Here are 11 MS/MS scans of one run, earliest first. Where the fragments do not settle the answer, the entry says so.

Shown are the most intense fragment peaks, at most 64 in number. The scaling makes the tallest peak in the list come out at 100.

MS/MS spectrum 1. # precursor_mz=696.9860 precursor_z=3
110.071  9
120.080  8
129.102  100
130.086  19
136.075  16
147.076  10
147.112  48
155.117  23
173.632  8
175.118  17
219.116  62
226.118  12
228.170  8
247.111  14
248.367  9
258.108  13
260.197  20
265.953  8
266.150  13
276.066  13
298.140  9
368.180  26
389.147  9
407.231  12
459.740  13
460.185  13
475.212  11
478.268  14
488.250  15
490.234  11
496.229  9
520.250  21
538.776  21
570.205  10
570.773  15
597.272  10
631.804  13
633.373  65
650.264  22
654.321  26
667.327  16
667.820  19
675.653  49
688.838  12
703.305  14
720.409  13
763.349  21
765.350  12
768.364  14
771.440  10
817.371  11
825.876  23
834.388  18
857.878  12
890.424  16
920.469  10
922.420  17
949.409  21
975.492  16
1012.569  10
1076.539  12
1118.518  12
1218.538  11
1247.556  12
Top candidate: M(ox)VKDC(cam)LADTGM(diox)DNKAMLK (70%); M(ox)VKDC(cam)LADTGMDNKAM(diox)LK (15%)
Positional isomers that this scan does not fully resolve.
Peak assignments, taking the likeliest candidate:
  147.11 y1
  260.20 y2
  520.25 y9++
  570.77 y10++
  857.88 y15++
  247.11 b2
  490.23 b4
  650.26 b5
  763.35 b6
  834.39 b7
  949.41 b8
  475.21 b8++
  129.10 y1-H2O
  130.09 y1-NH3
  219.12 a2
  675.65 prec-CH4SO+++
  389.15 int DC(cam)L
  460.19 int DC(cam)LA

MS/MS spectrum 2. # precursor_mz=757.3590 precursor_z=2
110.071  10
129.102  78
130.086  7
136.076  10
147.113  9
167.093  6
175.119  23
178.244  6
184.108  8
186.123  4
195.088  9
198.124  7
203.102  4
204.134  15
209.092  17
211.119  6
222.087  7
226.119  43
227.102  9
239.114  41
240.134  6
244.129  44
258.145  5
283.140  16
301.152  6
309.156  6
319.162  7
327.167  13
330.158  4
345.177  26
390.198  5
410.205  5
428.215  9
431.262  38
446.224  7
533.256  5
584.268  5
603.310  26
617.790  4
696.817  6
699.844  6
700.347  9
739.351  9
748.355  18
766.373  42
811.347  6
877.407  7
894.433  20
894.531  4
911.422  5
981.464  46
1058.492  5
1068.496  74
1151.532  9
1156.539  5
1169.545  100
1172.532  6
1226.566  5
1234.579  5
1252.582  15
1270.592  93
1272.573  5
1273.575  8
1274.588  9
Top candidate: DKTTSSQYGDE(me)LR (85%)
Elemental formula: C62H100N18O26; Theoretical neutral mass: 1512.7056 Da; Mass error: -1.4 ppm; Intensity explained: 65%; Backbone bonds with an ion: 10 of 12; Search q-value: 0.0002; Order not shown by the fragments: G9-D10, E11-L12
Peak assignments:
  175.12 y1
  431.26 y3
  603.31 y5
  766.37 y6
  894.43 y7
  981.46 y8
  1068.50 y9
  1169.55 y10
  1270.59 y11
  699.84 y12++
  244.13 b2
  345.18 b3
  446.22 b4
  533.26 b5
  748.36 b7
  877.41 y7-NH3
  1151.53 y10-H2O
  1252.58 y11-H2O
  226.12 b2-H2O
  227.10 b2-NH3
  327.17 b3-H2O
  428.22 b4-H2O
  203.10 int TT
  136.08 imm Y
  700.35 y12++ iso1

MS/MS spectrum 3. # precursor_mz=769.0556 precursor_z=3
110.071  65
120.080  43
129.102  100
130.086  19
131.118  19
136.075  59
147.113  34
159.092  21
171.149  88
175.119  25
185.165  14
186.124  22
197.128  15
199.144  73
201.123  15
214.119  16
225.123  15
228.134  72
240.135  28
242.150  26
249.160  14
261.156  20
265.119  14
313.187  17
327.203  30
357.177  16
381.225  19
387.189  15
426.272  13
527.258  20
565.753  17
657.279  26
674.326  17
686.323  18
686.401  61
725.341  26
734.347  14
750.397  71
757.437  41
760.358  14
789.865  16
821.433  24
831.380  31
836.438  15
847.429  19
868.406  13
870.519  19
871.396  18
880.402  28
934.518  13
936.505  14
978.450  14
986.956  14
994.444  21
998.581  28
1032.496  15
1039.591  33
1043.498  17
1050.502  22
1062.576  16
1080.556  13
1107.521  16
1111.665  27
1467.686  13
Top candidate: LQDMM(diox)DKHVIQIAPLAFM(ox)R (20%); LQDM(diox)MDKHVIQIAPLAFM(ox)R (15%)
Positional isomers that this scan does not fully resolve.
Peak assignments, taking the likeliest candidate:
  175.12 y1
  750.40 y6
  821.43 y7
  934.52 y8
  1062.58 y9
  242.15 b2
  357.18 b3
  565.75 b9++
  686.32 b11++
  686.40 y6-CH4SO
  757.44 y7-CH4SO
  870.52 y8-CH4SO
  998.58 y9-CH4SO
  1111.67 y10-CH4SO
  225.12 b2-NH3
  1467.69 b12-NH3
  734.35 b12-NH3++
  313.19 int QIA
  426.27 int IQIA
  110.07 imm H
  120.08 imm F

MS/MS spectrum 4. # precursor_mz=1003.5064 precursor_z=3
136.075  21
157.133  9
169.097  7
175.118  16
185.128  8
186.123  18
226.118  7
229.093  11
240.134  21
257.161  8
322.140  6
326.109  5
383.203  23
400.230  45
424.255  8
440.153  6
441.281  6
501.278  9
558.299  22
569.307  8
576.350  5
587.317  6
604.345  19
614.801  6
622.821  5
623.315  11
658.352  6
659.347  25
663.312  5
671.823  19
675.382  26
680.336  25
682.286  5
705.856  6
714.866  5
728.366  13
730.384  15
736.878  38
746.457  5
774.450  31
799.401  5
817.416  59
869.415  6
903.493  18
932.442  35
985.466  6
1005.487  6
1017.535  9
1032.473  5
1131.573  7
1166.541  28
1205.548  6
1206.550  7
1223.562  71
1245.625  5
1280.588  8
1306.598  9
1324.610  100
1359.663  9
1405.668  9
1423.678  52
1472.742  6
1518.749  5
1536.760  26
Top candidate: ALAK(cam)YAVENNNNLLVTGYADSATGTPQR (65%); (cam)-ALAKYAVENNNNLLVTGYADSATGTPQR (5%)
Positional isomers that this scan does not fully resolve.
Peak assignments, taking the likeliest candidate:
  175.12 y1
  400.23 y3
  501.28 y4
  558.30 y5
  659.35 y6
  730.38 y7
  817.42 y8
  932.44 y9
  1166.54 y11
  1223.56 y12
  1324.61 y13
  1423.68 y14
  1536.76 y15
  185.13 b2
  441.28 b4
  604.35 b5
  675.38 b6
  774.45 b7
  903.49 b8
  1017.54 b9
  1131.57 b10
  1245.63 b11
  623.32 b11++
  1359.66 b12
  680.34 b12++
  1472.74 b13
  736.88 b13++
  383.20 y3-NH3
  799.40 y8-H2O
  985.47 y10-H2O
  1205.55 y12-H2O
  1306.60 y13-H2O
  1405.67 y14-H2O
  1518.75 y15-H2O
  424.26 b4-NH3
  587.32 b5-NH3
  658.35 b6-NH3
  614.80 b11-NH3++
  671.82 b12-NH3++
  728.37 b13-NH3++
  157.13 a2
  576.35 a5
  746.46 a7
  226.12 int PQ
  229.09 int NN
  257.16 int AK(cam)
  322.14 int TGY
  136.08 imm Y
  1206.55 y12-H2O iso1

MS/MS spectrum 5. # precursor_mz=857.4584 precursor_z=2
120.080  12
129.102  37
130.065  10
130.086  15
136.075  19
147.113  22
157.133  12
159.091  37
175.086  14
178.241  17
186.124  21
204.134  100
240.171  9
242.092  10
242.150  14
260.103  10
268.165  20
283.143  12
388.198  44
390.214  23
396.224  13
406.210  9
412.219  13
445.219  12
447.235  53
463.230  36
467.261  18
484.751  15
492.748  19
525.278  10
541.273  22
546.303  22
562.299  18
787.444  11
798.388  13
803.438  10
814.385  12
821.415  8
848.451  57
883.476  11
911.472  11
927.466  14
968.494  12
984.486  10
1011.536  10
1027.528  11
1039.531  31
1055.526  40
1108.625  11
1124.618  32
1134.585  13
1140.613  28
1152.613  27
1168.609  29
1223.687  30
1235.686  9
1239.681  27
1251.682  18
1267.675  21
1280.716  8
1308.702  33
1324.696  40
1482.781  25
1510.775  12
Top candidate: (+26)-LQQALALEFGVQQDK (40%)
Peak assignments:
  147.11 y1
  821.42 y7
  1134.59 y10
  268.17 b2
  396.22 b3
  467.26 b4
  129.10 y1-H2O
  130.09 y1-NH3
  240.17 a2
  848.45 prec-H2O++
  120.08 imm F

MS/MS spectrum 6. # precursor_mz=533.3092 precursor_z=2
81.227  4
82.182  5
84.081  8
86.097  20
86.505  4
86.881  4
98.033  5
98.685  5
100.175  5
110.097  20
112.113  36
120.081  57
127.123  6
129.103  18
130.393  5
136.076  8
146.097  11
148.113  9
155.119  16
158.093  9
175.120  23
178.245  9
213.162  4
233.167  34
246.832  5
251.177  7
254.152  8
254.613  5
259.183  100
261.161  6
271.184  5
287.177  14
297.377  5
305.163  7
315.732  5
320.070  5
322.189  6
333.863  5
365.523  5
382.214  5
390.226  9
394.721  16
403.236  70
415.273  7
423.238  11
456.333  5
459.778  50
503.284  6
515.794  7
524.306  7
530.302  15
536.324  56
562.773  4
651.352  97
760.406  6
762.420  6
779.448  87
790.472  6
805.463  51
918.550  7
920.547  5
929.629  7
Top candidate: no reliable match

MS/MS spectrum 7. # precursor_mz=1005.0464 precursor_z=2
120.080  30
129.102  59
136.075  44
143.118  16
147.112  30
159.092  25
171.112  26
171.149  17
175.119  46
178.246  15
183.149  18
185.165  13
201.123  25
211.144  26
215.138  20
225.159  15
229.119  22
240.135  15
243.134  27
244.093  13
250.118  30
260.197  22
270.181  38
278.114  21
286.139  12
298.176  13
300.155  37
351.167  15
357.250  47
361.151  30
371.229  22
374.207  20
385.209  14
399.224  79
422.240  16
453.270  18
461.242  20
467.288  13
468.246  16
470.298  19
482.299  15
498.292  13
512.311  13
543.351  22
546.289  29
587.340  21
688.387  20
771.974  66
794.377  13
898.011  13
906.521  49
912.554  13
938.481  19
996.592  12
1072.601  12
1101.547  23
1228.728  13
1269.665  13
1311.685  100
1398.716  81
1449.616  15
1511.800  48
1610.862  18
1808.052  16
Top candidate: VGIEVLSPIYSYTSE(me)PIK (90%)
Elemental formula: C94H149N19O29; Theoretical neutral mass: 2008.0769 Da; Mass error: +0.7 ppm; Intensity explained: 59%; Backbone bonds with an ion: 12 of 17; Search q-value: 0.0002; Order not shown by the fragments: V1-I3, P8-I9, S11-Y12, S14-E15
Peak assignments:
  147.11 y1
  260.20 y2
  357.25 y3
  587.34 y5
  688.39 y6
  938.48 y8
  1101.55 y9
  1311.69 y11
  1398.72 y12
  1511.80 y13
  1610.86 y14
  270.18 b3
  399.22 b4
  498.29 b5
  482.30 y4-H2O
  129.10 a2
  371.23 a4
  470.30 a5
  143.12 int GI-CO
  171.11 int GI
  183.15 int PI-CO
  201.12 int LS
  211.14 int PI
  215.14 int IE-CO
  229.12 int EV
  243.13 int IE
  298.18 int LSP
  300.16 int GIE
  374.21 int PIY
  461.24 int SPIY
  136.08 imm Y

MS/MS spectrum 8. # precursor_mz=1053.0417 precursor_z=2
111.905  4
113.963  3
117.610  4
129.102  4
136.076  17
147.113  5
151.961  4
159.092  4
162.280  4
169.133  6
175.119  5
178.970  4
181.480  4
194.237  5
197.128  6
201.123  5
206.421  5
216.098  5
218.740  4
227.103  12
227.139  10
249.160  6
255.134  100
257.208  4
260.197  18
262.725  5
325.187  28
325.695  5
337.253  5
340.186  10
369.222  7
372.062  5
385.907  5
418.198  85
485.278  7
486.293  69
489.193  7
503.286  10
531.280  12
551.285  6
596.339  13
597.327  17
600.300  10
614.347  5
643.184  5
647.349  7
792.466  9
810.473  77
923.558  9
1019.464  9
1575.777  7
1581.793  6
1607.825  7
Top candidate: (+26)-LDYISGTNEYIPVQPELK (90%)
Theoretical neutral mass: 2104.0728 Da; Mass error: -1.9 ppm; Intensity explained: 80%; Backbone bonds with an ion: 10 of 17; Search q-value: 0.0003; Order not shown by the fragments: L1-D2, S5-E9, P12-V13, P15-E16
Peak assignments:
  147.11 y1
  260.20 y2
  486.29 y4
  614.35 y5
  810.47 y7
  923.56 y8
  255.13 b2
  418.20 b3
  531.28 b4
  1019.46 b9
  129.10 y1-H2O
  596.34 y5-H2O
  597.33 y5-NH3
  792.47 y7-H2O
  600.30 b5-H2O
  227.14 a2
  503.29 a4
  169.13 int PV-CO
  197.13 int PV
  201.12 int IS
  216.10 int TN
  227.10 int PE
  325.19 int PVQ
  340.19 int PEL
  551.29 int PVQPE
  136.08 imm Y

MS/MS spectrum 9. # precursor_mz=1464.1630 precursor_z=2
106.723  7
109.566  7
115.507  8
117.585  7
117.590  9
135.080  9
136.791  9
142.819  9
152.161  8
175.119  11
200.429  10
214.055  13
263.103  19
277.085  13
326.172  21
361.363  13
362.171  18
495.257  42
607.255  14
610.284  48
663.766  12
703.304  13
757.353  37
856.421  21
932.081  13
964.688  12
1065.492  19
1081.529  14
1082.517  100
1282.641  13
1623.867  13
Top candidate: DFVEM(ox)PSQFNESFASIPEVFN(deam)NYAK (85%)
Elemental formula: C133H187N29O44S; Theoretical neutral mass: 2926.3007 Da; Mass error: +3.7 ppm; Intensity explained: 65%; Backbone bonds with an ion: 8 of 24; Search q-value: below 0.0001; Order not shown by the fragments: D1-F2, E4-A14, S15-I16, P17-E18, N22-K25
Peak assignments:
  495.26 y4
  610.28 y5
  757.35 y6
  856.42 y7
  1082.52 y9
  1282.64 y11
  263.10 b2
  362.17 b3
  1065.49 y9-NH3
  277.09 int EM(ox)
  326.17 int PEV
  703.30 int PSQFNE

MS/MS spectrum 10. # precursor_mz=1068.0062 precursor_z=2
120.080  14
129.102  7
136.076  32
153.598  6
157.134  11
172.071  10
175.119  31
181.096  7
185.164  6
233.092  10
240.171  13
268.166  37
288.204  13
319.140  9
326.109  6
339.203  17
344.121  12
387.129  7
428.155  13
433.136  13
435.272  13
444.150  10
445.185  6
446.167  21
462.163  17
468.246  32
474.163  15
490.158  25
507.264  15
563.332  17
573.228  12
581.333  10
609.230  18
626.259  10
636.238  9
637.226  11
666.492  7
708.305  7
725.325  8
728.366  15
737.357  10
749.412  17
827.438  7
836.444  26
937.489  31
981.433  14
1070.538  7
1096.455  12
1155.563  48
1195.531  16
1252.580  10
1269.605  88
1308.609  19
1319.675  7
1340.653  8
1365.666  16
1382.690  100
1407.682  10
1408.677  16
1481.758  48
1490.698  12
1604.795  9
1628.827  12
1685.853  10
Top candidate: YN(deam)GNGFVLNSMTSWQFLR (85%)
Elemental formula: C97H139N25O28S; Theoretical neutral mass: 2133.9942 Da; Mass error: +1.7 ppm; Intensity explained: 56%; Backbone bonds with an ion: 13 of 17; Order not shown by the fragments: Y1-N4, S10-M11
Peak assignments:
  175.12 y1
  288.20 y2
  435.27 y3
  563.33 y4
  749.41 y5
  836.44 y6
  937.49 y7
  1155.56 y9
  1269.61 y10
  1382.69 y11
  1481.76 y12
  1628.83 y13
  1685.85 y14
  1252.58 y10-NH3
  1365.67 y11-NH3
  433.14 b4-NH3
  490.16 b5-NH3
  636.24 b6-H2O
  637.23 b6-NH3
  172.07 int GN
  319.14 int NGF
  344.12 int N(deam)GNG
  120.08 imm F
  136.08 imm Y

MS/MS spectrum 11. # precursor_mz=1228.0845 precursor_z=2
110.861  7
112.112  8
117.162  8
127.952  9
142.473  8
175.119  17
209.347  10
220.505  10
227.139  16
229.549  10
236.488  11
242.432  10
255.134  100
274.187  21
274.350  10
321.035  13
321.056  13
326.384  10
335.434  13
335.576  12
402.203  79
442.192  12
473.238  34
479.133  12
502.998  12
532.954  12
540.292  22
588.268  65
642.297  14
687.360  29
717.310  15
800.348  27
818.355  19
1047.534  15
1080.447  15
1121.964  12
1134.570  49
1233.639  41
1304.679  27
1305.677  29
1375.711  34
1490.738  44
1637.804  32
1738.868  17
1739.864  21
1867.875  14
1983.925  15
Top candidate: (+26)-LDFADETFDAAVSNFVFHEVR (90%)
Theoretical neutral mass: 2454.1492 Da; Mass error: +2.1 ppm; Intensity explained: 75%; Backbone bonds with an ion: 16 of 20; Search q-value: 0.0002; Order not shown by the fragments: L1-D2, N14-V16, H18-E19
Peak assignments:
  175.12 y1
  274.19 y2
  540.29 y4
  687.36 y5
  1047.53 y8
  1134.57 y9
  1233.64 y10
  1304.68 y11
  1375.71 y12
  1490.74 y13
  1637.80 y14
  1738.87 y15
  255.13 b2
  402.20 b3
  473.24 b4
  588.27 b5
  717.31 b6
  818.36 b7
  1080.45 b9
  800.35 b7-H2O
  112.11 a1
  227.14 a2
  1305.68 y11 iso1
  1739.86 y15 iso1

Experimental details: Species: Prevotella intermedia ATCC 25611 = DSM 20706. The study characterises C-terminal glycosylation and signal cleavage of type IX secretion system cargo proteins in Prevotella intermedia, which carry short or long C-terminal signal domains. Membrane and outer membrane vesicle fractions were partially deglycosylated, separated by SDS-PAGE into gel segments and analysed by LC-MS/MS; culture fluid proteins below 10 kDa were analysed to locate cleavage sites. Conditions of this sample: strain: ATCC 25611; medium: brain-heart infusion and tryptic soy broth with hemin, vitamin K and cysteine; time: 24 h growth. Proteins were proteolysed with trypsin. Mass spectrometer used: Orbitrap Fusion Lumos.